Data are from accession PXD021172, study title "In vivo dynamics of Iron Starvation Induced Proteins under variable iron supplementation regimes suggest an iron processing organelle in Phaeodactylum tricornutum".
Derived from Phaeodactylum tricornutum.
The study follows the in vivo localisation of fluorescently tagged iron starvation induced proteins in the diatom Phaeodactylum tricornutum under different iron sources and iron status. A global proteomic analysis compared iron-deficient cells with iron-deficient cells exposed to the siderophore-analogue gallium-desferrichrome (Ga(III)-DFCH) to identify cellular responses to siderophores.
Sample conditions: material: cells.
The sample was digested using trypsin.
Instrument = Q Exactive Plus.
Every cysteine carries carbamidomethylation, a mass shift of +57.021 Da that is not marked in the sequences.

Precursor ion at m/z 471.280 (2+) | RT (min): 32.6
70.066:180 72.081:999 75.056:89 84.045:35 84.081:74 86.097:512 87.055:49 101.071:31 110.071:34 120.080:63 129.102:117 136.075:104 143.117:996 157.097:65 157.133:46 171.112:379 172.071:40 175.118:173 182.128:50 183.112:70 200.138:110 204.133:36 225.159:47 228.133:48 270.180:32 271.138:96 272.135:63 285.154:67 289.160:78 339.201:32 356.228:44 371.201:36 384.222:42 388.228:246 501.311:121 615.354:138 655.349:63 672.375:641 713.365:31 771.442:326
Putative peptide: GIVGNIVNR - 0.99
PTMs: none | Explained intensity: 85% | Backbone bonds with an ion: 7 of 8 | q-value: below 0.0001 | From protein: Nucleoside diphosphate kinase (PTTT1_LOCUS2227, A0A8J9X2K0) | Stretches of unproven order: G1-I2
Annotated peaks: 72.081 imm(V) | 86.097 imm(L/I) | 87.055 imm(N) | 129.102 internal-VG-CO | 143.117 a(2) | 157.097 internal-VG | 171.112 b(2) | 172.071 internal-GN | 175.118 y(1) | 200.138 internal-NI-CO | 228.133 internal-NI | 270.180 b(3) | 271.138 internal-VGN | 272.135 y(2)-NH3 | 285.154 internal-GNI | 289.160 y(2) | 371.201 y(3)-NH3 | 384.222 internal-IVGN | 388.228 y(3) | 501.311 y(4) | 615.354 y(5) | 655.349 y(6)-NH3 | 672.375 y(6) | 771.442 y(7)